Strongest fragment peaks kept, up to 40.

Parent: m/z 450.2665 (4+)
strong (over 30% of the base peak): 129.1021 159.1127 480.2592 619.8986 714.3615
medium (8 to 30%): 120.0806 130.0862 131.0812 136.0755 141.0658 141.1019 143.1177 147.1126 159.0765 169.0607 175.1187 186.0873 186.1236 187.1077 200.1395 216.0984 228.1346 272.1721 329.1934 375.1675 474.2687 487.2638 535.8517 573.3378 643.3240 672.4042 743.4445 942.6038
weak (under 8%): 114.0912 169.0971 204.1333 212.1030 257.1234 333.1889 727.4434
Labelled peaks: {"129.1021": "y1-18", "130.0862": "y1-17", "147.1126": "y1", "159.1127": "a2", "169.0971": "b2-18", "187.1077": "b2", "535.8517": "y9(2+)", "619.8986": "y11(2+)", "727.4434": "y13(2+)", "942.6038": "y8"}
Candidates:
1) SVASSQPAKPTK(+57.02)VTLVK (0.35)
2) something unlisted (0.65)
Measured neutral mass: 1797.037 Da

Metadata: The sample was sourced from Mus musculus. Recorded for this sample: material: keratinocytes; genotype: Cre-inducible TurboID-MAP3K1 transgenic. Protein digestion was performed with trypsin. Instrument and fragmentation method: Orbitrap Eclipse, HCD.